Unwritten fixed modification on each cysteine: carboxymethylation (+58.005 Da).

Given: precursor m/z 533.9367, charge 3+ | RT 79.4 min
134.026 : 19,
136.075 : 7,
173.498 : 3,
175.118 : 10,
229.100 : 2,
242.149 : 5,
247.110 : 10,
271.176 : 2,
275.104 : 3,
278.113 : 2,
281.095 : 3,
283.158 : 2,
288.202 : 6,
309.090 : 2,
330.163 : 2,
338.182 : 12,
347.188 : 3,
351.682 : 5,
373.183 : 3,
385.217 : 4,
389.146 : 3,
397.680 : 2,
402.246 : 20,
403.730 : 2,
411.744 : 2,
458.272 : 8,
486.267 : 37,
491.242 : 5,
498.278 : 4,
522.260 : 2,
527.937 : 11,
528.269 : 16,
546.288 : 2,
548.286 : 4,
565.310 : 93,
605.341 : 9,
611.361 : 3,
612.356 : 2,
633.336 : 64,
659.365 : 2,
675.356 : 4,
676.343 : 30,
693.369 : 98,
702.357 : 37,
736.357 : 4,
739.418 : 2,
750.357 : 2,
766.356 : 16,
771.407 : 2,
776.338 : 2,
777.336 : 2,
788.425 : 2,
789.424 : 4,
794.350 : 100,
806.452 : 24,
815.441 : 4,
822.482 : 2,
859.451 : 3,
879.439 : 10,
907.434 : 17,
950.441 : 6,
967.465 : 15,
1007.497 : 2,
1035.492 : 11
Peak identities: [(175.118, "y1+"), (288.202, "y2+"), (402.246, "y3+"), (565.310, "y4+"), (283.158, "y4++"), (693.369, "y5+"), (347.188, "y5++"), (806.452, "y6+"), (403.730, "y6++"), (967.465, "y7+"), (373.183, "b3+"), (486.267, "b4+"), (633.336, "b5+"), (794.350, "b6+"), (397.680, "b6++"), (907.434, "b7+"), (1035.492, "b8+"), (271.176, "y2-NH3+"), (385.217, "y3-NH3+"), (548.286, "y4-NH3+"), (676.343, "y5-NH3+"), (789.424, "y6-NH3+"), (950.441, "y7-NH3+"), (776.338, "b6-H2O+"), (458.272, "a4+"), (605.341, "a5+"), (766.356, "a6+"), (879.439, "a7+"), (1007.497, "a8+"), (527.937, "precursor-H2O+++"), (242.149, "int. IQ"), (247.110, "int. CI-CO"), (275.104, "int. CI"), (278.113, "int. YN"), (281.095, "int. FC-CO"), (309.090, "int. FC"), (136.075, "immonium Y"), (528.269, "precursor-H2O+++ iso1")]
Putative peptide: RESIFCIQYNIR, probability 99%
Modified residues: only the fixed ones; Formula: C70H110N20O21S; Calculated mass: 1598.7875 Da; Precursor mass error: +0.5 ppm; Explained intensity: 84%; Backbone bonds with an ion: 9 of 11

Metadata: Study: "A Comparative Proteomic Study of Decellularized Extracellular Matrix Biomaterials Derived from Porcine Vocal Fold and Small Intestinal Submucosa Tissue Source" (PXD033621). The material is from Sus scrofa. Cleaved with trypsin. Instrument for these spectra: Orbitrap Fusion.